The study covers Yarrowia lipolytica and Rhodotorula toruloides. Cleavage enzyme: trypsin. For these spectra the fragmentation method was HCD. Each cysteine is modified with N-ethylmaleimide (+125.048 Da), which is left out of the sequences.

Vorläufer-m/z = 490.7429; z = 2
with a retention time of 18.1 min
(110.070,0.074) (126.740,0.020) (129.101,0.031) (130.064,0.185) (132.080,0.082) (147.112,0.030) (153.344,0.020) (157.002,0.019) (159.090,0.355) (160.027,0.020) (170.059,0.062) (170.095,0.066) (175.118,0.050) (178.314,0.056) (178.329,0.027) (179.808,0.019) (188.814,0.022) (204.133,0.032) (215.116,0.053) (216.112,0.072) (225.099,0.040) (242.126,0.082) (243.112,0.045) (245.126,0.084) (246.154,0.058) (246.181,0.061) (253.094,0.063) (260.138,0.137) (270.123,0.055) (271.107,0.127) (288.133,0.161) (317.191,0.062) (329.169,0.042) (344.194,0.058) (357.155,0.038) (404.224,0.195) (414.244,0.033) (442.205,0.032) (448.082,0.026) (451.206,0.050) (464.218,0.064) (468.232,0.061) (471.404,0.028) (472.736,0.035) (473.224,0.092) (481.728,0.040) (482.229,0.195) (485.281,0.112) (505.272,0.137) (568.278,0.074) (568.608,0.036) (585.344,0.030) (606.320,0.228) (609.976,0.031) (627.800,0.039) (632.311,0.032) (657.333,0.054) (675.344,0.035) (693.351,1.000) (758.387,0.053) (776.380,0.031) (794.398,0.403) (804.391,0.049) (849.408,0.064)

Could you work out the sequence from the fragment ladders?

The precursor at m/z 490.7429 with charge 2+ has a neutral mass of 979.471 Da.

Here is the y series, read from the C-terminus and starting from water plus a proton (19.018):
y1 175.118: +156.100 = R
y2 246.154: +71.036 = A
y3 317.191: +71.037 = A
y4 404.224: +87.033 = S
y5 505.272: +101.048 = T
y6 606.320: +101.048 = T
y7 693.351: +87.031 = S
y8 794.398: +101.047 = T
Step from the last y ion to MH+: 186.08 = W

Peptide match WTSTTSAAR; calc. mass 979.472 Da.

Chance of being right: 99%
Annotation: {"175.118": "y1", "246.154": "y2", "317.191": "y3", "404.224": "y4", "505.272": "y5", "606.320": "y6", "693.351": "y7", "794.398": "y8", "288.133": "b2", "675.344": "y7-H2O", "776.380": "y8-H2O", "270.123": "b2-H2O", "357.155": "b3-H2O", "260.138": "a2", "482.229": "p-NH3²⁺", "159.090": "imm W"}